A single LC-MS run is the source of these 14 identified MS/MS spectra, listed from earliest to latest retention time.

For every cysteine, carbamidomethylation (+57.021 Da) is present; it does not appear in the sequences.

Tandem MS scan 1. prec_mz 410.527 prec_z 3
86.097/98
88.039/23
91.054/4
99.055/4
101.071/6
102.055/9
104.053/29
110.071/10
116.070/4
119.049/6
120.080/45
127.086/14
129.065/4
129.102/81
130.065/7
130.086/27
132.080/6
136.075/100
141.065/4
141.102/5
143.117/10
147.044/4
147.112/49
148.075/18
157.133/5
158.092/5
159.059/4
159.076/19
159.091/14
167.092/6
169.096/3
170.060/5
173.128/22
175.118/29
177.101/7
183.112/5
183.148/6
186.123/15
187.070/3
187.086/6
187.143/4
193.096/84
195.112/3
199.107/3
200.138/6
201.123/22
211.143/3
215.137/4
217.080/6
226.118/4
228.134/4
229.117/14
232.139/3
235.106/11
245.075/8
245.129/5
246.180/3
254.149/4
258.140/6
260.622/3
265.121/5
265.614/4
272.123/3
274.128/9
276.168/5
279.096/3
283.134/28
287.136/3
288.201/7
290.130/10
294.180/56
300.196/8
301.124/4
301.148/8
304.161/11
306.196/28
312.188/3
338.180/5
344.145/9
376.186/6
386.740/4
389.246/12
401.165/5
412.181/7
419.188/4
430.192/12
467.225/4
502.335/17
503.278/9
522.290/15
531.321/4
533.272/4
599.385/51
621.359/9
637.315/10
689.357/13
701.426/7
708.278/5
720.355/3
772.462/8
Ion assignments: y(1) (147.112), y(2) (294.180), y(4) (522.290), y(5) (637.315), b(2) (186.123), b(3) (301.148), b(4) (430.192), b(6) (708.278), y(1)-H2O (129.102), y(1)-NH3 (130.086), y(2)-H2O (276.168), b(2)-NH3 (169.096), b(4)-H2O (412.181), int DLD (344.145), int LDF (376.186), imm(L/I) (86.097), imm(D) (88.039), imm(E) (102.055), imm(F) (120.080), imm(Y) (136.075)
Proposed peptide: GKDEYDLDFK (99%)

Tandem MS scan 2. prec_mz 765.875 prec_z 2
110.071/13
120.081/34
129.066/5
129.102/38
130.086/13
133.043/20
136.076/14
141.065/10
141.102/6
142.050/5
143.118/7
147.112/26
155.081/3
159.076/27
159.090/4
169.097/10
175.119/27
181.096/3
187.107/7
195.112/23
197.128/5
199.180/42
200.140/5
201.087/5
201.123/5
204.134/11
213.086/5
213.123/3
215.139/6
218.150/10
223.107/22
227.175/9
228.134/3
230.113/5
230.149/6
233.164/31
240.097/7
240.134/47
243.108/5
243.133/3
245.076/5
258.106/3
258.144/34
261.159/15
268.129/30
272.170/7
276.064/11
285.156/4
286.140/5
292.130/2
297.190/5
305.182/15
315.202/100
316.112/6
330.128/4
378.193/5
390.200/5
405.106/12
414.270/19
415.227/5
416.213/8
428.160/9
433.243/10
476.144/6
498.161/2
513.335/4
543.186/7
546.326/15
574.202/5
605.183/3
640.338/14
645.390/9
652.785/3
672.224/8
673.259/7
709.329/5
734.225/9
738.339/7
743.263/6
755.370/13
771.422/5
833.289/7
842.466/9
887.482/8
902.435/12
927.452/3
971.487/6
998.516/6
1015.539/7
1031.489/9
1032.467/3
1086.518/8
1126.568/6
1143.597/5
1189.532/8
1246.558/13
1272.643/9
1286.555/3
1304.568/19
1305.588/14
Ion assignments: y(1) (175.119), y(5) (640.338), y(6) (755.370), y(6)(2+) (378.193), y(7) (902.435), y(8) (1031.489), y(10) (1189.532), y(11) (1304.568), y(11)(2+) (652.785), y(12)(2+) (709.329), b(2) (227.175), y(6)-NH3 (738.339), y(11)-H2O (1286.555), a(2) (199.180), imm(F) (120.081), imm(Y) (136.076)
Proposed peptide: LIDGTEFDSSYKR (99%)

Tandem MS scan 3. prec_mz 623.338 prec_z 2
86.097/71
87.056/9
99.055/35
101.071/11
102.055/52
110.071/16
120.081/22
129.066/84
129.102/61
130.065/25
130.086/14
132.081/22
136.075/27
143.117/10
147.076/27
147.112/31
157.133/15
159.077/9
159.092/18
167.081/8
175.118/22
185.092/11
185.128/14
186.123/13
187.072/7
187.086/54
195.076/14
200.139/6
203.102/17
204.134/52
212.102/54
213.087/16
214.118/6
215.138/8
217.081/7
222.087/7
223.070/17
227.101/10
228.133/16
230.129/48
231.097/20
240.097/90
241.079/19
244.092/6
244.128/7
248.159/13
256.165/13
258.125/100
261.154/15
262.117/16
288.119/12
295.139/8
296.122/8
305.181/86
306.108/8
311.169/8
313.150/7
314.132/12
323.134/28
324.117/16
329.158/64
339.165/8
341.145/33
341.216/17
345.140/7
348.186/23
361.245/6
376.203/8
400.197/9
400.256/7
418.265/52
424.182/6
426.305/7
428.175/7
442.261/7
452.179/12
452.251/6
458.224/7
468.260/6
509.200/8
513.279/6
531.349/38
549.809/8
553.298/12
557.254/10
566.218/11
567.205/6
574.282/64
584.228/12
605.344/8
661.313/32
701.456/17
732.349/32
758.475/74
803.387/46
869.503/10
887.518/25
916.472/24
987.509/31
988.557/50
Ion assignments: y(1) (147.112), y(2) (204.134), y(3) (305.181), y(4) (418.265), y(5) (531.349), y(7) (701.456), y(8) (758.475), y(9) (887.518), y(10) (988.557), y(1)-H2O (129.102), y(1)-NH3 (130.086), y(2)-H2O (186.123), y(4)-H2O (400.256), y(9)-H2O (869.503), y(11)-H2O(2+) (549.809), b(2)-H2O (240.097), b(2)-NH3 (241.079), b(3)-H2O (341.145), b(6)-H2O (584.228), a(1) (102.055), int GGI (228.133), int EGG (244.092), int TEG (288.119), int GGIL (341.216), int TEGG (345.140), imm(L/I) (86.097), imm(Q) (101.071)
Proposed peptide: EQTEGGILLTGK (99%)
Probably mixed in: AWALAASPESNK [z=2] - b(2) (258.125), y(2) (261.154), b(3) (329.158), y(3) (348.186), b(5) (513.279), y(5) (574.282), y(6) (661.313), y(7) (732.349), y(8) (803.387), y(9) (916.472), y(10) (987.509)

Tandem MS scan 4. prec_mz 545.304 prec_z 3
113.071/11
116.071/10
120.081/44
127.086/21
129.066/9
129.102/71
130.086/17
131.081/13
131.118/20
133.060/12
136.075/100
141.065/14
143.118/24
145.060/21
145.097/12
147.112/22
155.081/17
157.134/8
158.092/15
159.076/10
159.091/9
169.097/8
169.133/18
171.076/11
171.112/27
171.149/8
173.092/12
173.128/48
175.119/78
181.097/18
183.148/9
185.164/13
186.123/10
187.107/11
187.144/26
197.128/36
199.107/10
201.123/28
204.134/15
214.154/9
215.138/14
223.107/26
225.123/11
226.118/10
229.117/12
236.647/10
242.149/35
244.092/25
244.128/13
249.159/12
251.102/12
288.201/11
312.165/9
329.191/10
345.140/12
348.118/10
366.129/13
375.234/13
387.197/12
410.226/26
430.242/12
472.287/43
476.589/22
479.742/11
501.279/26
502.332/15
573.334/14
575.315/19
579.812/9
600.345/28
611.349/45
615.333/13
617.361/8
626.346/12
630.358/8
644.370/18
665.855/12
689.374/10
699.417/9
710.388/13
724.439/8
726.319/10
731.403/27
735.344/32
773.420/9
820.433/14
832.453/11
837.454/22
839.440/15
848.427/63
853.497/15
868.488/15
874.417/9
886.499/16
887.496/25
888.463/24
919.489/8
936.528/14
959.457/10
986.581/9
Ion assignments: y(1) (175.119), y(2) (288.201), y(3) (375.234), y(4) (472.287), y(4)(2+) (236.647), y(5) (573.334), y(6) (644.370), y(7) (731.403), y(8) (832.453), b(6) (689.374), y(1)-NH3 (158.092)
Proposed peptide: NPIHVQLTSATPSIR (90%)

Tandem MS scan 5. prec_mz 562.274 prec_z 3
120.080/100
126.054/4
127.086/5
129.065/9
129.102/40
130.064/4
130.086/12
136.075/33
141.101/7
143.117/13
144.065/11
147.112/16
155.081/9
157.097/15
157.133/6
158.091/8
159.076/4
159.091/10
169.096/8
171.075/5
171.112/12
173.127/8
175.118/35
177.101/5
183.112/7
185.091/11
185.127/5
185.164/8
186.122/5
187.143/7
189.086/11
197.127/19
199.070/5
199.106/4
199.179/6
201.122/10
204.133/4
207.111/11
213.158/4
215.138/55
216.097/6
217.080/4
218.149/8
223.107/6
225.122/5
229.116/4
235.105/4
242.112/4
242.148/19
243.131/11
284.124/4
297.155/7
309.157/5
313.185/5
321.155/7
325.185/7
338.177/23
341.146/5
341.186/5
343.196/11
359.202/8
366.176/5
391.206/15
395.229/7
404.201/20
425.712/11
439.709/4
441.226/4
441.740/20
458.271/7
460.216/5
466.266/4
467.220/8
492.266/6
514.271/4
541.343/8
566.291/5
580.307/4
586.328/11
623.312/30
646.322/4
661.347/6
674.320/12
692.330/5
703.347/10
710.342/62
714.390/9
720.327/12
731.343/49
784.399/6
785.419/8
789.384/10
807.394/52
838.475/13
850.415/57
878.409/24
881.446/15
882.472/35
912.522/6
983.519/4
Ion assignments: y(1) (175.118), y(2) (338.177), y(3) (467.220), y(4) (566.291), y(5) (623.312), y(6) (710.342), y(7) (807.394), y(7)(2+) (404.201), b(2) (235.105), b(3) (391.206), b(6) (674.320), b(7) (731.343), b(7)(2+) (366.176), b(8) (878.409), b(8)(2+) (439.709), y(1)-NH3 (158.091), y(2)-NH3 (321.155), y(6)-H2O (692.330), y(7)-H2O (789.384), a(2) (207.111), a(7) (703.347), a(8) (850.415), int PG-CO (127.086), int GV-CO (129.102), int PG (155.081), int GV (157.097), int PS (185.091), int VE-CO (201.122), int VE (229.116), int PSG (242.112), int PGE (284.124), int PGEG (341.146), imm(F) (120.080), imm(Y) (136.075)
Proposed peptide: SFRPGEGFPSGVEYR (99%)

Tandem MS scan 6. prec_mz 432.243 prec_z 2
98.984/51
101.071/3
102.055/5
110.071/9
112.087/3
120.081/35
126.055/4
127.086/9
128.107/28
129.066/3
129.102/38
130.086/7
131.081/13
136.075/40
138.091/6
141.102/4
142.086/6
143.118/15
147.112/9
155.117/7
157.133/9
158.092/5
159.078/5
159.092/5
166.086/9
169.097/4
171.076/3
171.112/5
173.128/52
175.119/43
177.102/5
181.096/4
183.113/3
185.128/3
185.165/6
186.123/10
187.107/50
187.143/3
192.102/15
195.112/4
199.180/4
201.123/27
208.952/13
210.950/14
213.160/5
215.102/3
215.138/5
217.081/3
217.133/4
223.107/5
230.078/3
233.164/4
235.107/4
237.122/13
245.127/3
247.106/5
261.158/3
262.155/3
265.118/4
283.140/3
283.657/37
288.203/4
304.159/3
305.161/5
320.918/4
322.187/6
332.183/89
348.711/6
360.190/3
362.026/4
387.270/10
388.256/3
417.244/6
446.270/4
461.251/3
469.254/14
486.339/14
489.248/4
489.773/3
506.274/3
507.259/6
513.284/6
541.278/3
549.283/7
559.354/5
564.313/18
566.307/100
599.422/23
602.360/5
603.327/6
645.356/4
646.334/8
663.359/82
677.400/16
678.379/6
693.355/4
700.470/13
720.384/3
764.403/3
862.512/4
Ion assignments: y(1) (175.119), y(2) (322.187), y(3) (469.254), y(4) (566.307), y(4)(2+) (283.657), y(5) (663.359), y(5)(2+) (332.183), y(6) (764.403), b(2) (201.123), y(1)-NH3 (158.092), y(2)-NH3 (305.161), y(4)-NH3 (549.283), y(5)-NH3 (646.334), b(2)-H2O (183.113), a(2) (173.128), int PP (195.112), int PF-CO (217.133), int PF (245.127), int PPFF (489.248), imm(R-NH3) (112.087), imm(F) (120.081)
Proposed peptide: VTPPFFR (99%)
Probably mixed in: YTLVLVR [z=2] - b(2) (265.118), y(3) (387.270), y(4) (486.339), y(5) (599.422), y(6) (700.470)

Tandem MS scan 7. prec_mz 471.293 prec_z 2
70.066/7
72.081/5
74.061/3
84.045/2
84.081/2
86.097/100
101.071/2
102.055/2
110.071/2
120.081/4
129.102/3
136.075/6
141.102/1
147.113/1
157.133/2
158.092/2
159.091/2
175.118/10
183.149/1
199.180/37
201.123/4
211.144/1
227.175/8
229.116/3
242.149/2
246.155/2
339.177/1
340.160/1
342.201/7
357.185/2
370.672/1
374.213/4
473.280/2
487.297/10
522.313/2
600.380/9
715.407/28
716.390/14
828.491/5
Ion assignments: y(1) (175.118), y(2) (246.155), y(3) (374.213), y(4) (487.297), y(5) (600.380), y(6) (715.407), y(7) (828.491), b(2) (227.175), b(3) (342.201), y(1)-NH3 (158.092), y(3)-NH3 (357.185), a(2) (199.180), int LD-CO (201.123), int LD (229.116), int IQ (242.149), imm(Q-NH3) (84.045), imm(L/I) (86.097), imm(Q) (101.071)
Proposed peptide: LLDIIQAR (99%)

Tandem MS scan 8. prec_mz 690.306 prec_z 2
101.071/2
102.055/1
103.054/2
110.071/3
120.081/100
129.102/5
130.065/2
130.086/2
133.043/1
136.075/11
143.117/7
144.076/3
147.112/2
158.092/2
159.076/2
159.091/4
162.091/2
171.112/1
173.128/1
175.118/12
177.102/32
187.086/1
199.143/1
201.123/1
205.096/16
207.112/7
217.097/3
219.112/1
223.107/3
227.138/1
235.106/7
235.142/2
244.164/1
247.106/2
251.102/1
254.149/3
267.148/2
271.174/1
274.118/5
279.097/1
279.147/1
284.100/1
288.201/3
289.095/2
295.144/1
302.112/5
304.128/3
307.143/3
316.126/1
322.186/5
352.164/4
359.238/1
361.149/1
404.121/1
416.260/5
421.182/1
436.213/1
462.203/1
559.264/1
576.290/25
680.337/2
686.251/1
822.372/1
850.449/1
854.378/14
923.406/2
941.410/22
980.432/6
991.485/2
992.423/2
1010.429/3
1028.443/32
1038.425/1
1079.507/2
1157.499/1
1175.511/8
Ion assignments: y(1) (175.118), y(2) (288.201), y(3) (359.238), y(4) (416.260), y(5) (576.290), y(7) (854.378), y(8) (941.410), y(9) (1028.443), y(10) (1175.511), b(2) (205.096), b(3) (352.164), y(1)-NH3 (158.092), y(2)-NH3 (271.174), y(5)-NH3 (559.264), y(8)-H2O (923.406), y(8)-H2O(2+) (462.203), y(9)-H2O (1010.429), y(10)-H2O (1157.499), b(2)-H2O (187.086), b(4)-H2O (421.182), a(2) (177.102), int FS-CO (207.112), int FS-H2O (217.097), int SY-CO (223.107), int FS (235.106), int SY (251.102), int FF-CO (267.148), int YD (279.097), int CGA (289.095), int FF (295.144), int DCGA (404.121), imm(F) (120.081), imm(C(cam)) (133.043), imm(Y) (136.075)
Proposed peptide: GFFSSYDCGALR (99%)

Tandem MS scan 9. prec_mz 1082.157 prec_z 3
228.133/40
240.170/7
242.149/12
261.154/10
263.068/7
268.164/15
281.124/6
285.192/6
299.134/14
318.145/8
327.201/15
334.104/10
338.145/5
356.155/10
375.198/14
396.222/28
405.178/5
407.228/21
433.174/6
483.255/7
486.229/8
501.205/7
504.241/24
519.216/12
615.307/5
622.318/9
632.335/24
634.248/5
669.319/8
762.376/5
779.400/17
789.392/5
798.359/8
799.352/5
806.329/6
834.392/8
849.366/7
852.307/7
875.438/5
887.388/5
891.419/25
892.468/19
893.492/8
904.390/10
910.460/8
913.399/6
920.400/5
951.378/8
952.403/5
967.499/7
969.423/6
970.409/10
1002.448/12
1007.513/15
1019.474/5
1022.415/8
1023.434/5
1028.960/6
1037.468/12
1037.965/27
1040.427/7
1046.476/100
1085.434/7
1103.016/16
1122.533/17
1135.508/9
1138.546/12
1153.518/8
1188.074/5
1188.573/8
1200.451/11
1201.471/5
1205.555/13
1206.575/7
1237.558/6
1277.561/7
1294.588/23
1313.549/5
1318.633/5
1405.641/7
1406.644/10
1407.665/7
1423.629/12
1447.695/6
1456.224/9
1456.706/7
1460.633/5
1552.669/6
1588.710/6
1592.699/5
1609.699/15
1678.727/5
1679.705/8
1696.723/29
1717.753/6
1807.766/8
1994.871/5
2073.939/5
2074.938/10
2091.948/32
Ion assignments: y(2) (261.154), y(3) (375.198), y(4) (504.241), y(5) (632.335), y(6) (779.400), y(8) (1007.513), y(9) (1122.533), y(10) (1237.558), y(11) (1294.588), y(12) (1423.629), y(13) (1552.669), y(14) (1609.699), y(15) (1696.723), y(17)(2+) (969.423), y(18) (1994.871), y(19) (2091.948), y(19)(2+) (1046.476), y(20)(2+) (1103.016), y(21)(2+) (1138.546), y(22)(2+) (1188.074), b(11) (1040.427), b(12) (1153.518), y(4)-H2O (486.229), y(5)-NH3 (615.307), y(6)-NH3 (762.376), y(11)-NH3 (1277.561), y(12)-H2O (1405.641), y(15)-H2O (1678.727), y(15)-NH3 (1679.705), y(16)-NH3 (1807.766), y(16)-NH3(2+) (904.390), y(19)-H2O (2073.939), y(19)-NH3 (2074.938), y(19)-H2O(2+) (1037.468), y(19)-NH3(2+) (1037.965), b(4)-H2O (299.134), b(5)-H2O (356.155), b(6)-H2O (519.216), b(7)-H2O (634.248), b(9)-CH4SO (806.329), b(9)-H2O (852.307), b(10)-H2O (951.378), b(11)-H2O (1022.415), b(12)-H2O (1135.508), int LQ (242.149), int DM[+15.9949] (263.068), int LPG (268.164), int M[+15.9949]AV (318.145), int DM[+15.9949]A (334.104), int PGLQ (396.222), int DM[+15.9949]AV (433.174), int PGLQS (483.255), y(22)(2+)+i (1188.573), y(12)-H2O+i (1406.644)
Proposed peptide: GGTTGYDM[+15.9949]AVALPGLQSGEEGDDDLFKENNK (99%)

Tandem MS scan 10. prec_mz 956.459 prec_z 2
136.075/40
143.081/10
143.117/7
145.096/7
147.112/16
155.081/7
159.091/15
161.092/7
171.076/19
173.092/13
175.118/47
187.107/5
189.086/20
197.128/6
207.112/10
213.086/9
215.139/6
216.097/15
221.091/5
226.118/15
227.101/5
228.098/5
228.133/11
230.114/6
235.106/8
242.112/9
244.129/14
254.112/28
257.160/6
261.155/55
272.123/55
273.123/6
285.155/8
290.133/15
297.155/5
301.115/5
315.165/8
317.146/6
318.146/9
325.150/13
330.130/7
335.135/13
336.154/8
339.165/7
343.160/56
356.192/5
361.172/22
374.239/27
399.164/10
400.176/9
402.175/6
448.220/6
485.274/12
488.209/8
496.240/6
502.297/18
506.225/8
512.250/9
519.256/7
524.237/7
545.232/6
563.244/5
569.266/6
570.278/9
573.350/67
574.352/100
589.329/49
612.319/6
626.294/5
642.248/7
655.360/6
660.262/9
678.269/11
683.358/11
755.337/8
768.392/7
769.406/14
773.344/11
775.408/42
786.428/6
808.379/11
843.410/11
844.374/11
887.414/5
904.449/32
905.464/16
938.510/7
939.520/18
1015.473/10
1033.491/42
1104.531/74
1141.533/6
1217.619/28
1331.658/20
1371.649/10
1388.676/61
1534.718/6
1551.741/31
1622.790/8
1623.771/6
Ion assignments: y(1) (147.112), y(2) (261.155), y(3) (374.239), y(4) (502.297), y(5) (589.329), y(6) (775.408), y(7) (904.449), y(8) (1033.491), y(9) (1104.531), y(10) (1217.619), y(11) (1331.658), y(12) (1388.676), y(13) (1551.741), y(14) (1622.790), b(2) (189.086), b(3) (290.133), b(4) (361.172), b(5) (524.237), b(8) (808.379), y(2)-NH3 (244.129), y(4)-NH3 (485.274), y(8)-H2O (1015.473), y(12)-NH3 (1371.649), y(13)-NH3 (1534.718), b(2)-H2O (171.076), b(3)-H2O (272.123), b(4)-H2O (343.160), b(5)-H2O (506.225), b(6)-H2O (563.244), b(7)-NH3 (678.269), a(2) (161.092), a(5) (496.240), int TA-CO (145.096), int TA-H2O (155.081), int TA (173.092), int AY-CO (207.112), int SQ (216.097), int YG (221.091), int NL (228.133), int AY (235.106), int GNL (285.155), int TAY-H2O (318.146), int AEE (330.130), int YGN (335.135), int TAY (336.154), int QIN (356.192), int WSQ (402.175), int YGNL (448.220), imm(Y) (136.075), imm(W) (159.091)
Proposed peptide: TSTAYGNLAEEWSQINK (99%)

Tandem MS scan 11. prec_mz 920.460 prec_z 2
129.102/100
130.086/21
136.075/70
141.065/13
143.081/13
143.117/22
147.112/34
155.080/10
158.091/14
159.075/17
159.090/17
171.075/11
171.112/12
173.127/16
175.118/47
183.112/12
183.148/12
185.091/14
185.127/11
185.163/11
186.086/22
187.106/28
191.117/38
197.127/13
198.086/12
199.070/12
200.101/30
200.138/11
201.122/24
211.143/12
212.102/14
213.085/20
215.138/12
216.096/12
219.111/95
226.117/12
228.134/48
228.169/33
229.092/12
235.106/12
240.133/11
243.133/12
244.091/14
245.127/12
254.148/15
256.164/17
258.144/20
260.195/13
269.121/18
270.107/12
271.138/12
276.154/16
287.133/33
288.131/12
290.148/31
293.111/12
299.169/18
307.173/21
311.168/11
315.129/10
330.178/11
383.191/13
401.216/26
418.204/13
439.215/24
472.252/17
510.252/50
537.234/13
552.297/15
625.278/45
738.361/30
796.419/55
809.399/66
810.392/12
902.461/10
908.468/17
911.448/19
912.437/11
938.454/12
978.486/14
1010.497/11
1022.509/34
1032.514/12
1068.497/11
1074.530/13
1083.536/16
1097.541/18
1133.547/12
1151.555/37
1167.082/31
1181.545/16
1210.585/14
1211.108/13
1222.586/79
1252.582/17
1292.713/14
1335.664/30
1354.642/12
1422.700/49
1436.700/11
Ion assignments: y(1) (147.112), y(2) (276.154), y(3) (439.215), y(4) (510.252), y(5) (625.278), y(6) (738.361), y(7) (809.399), y(8) (908.468), y(9) (1022.509), y(10) (1151.555), y(11) (1222.586), y(12) (1335.664), y(13) (1422.700), b(2) (219.111), b(3) (290.148), b(4) (418.204), y(1)-H2O (129.102), y(1)-NH3 (130.086), y(2)-H2O (258.144), y(10)-H2O (1133.547), a(2) (191.117), p-H2O(2+) (911.448), int AQS-H2O (269.121), int AAQ (271.138), int AQS (287.133), int AEN (315.129), imm(Y) (136.075)
Proposed peptide: FAAQSLAENVALDAYEK (99%)

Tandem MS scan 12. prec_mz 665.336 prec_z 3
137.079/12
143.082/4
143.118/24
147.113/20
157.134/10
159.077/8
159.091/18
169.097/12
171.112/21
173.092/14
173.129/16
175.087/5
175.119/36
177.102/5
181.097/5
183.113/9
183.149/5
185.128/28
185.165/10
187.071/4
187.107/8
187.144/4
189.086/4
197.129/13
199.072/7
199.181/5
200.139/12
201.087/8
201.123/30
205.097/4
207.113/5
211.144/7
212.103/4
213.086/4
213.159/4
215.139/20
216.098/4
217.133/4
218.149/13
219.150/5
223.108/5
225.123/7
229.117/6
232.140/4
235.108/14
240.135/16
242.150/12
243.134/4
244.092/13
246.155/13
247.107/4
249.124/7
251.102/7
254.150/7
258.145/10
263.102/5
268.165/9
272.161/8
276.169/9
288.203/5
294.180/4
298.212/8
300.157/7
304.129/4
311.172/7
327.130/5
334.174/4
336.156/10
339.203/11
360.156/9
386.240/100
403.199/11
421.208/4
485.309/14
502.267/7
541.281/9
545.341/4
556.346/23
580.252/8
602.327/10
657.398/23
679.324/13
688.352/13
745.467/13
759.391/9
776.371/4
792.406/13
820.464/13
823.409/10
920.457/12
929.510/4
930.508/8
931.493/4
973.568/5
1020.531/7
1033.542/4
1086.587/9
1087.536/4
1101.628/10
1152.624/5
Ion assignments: y(1) (147.113), y(2) (218.149), y(4) (386.240), y(5) (485.309), y(6) (556.346), y(7) (657.398), y(8) (820.464), y(10) (1020.531), b(2) (171.112), b(3) (334.174), b(4) (421.208), y(2)-H2O (200.139), y(2)-NH3 (201.123), y(3)-NH3 (272.161), y(9)-H2O (931.493), b(4)-H2O (403.199), b(5)-H2O (502.267), a(2) (143.118), int PAA (240.135), int AVP (268.165), int YTA (336.156), int AVPA (339.203), y(2)+i (219.150)
Proposed peptide: VAYSVFGSYAEYTAVPAAK (99%)

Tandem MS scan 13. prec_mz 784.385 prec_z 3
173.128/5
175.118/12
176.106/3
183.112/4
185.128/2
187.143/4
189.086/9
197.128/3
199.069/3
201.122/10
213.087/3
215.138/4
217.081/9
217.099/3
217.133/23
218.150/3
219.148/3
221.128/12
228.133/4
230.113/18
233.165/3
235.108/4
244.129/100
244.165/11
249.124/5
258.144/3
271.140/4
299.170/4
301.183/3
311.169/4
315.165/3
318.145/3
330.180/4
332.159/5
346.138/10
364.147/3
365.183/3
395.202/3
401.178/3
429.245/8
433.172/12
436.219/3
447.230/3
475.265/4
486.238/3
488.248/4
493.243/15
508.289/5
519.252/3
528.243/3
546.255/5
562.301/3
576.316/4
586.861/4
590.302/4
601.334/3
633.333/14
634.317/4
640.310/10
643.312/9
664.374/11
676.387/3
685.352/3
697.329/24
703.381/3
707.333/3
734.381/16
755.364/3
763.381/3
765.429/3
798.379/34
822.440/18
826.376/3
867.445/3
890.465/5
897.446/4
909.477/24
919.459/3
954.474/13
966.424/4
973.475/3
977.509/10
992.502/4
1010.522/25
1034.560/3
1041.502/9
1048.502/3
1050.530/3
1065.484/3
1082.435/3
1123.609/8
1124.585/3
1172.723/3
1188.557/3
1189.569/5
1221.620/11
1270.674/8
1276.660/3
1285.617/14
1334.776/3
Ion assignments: y(2) (218.150), y(3) (365.183), y(4) (436.219), y(5) (493.243), y(6) (640.310), y(7) (697.329), y(8) (798.379), y(9) (897.446), y(10) (954.474), y(11) (1041.502), y(12) (1188.557), y(13) (1285.617), y(13)(2+) (643.312), b(2) (217.081), b(3) (364.147), b(10) (919.459), y(2)-NH3 (201.122), y(3)-CH4SO (301.183), y(5)-CH4SO (429.245), y(7)-CH4SO (633.333), y(8)-CH4SO (734.381), y(10)-CH4SO (890.465), y(13)-CH4SO (1221.620), y(13)-H2O(2+) (634.317), b(2)-H2O (199.069), b(3)-H2O (346.138), b(4)-H2O (433.172), b(5)-H2O (546.255), b(11)-H2O (1048.502), a(2) (189.086), int LGG (228.133), int SGV (244.129), int SLG (258.144), int GGLA (299.170), int SLGG (315.165), int PFS (332.159), int PFSGV (488.248)
Proposed peptide: DTFSLGGLAGFPFSGVTGFGAM[+15.9949]AK (99%)

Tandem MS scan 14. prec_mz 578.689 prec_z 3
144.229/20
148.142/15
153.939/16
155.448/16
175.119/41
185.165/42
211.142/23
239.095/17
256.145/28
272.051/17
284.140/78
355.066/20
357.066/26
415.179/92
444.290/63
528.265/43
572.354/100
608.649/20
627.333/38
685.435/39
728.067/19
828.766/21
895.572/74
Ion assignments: y(1) (175.119), y(4) (444.290), y(5) (572.354), y(6) (685.435), y(8) (895.572), b(5) (627.333), a(2) (185.165), int PL (211.142), int PW-CO (256.145), int PW (284.140), int PWM (415.179), int PWMI (528.265)
Proposed peptide: IVPWMIVPLIQGVLR (90%)

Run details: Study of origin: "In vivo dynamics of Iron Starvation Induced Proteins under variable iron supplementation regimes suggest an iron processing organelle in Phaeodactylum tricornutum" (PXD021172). The sample originates from Phaeodactylum tricornutum. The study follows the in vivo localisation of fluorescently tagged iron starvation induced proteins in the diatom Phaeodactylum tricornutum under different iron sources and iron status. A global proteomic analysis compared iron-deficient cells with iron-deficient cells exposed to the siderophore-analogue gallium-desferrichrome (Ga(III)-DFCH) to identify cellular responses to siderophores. Sample conditions: material: cells. The digesting enzyme was trypsin. These spectra were measured on Q Exactive Plus.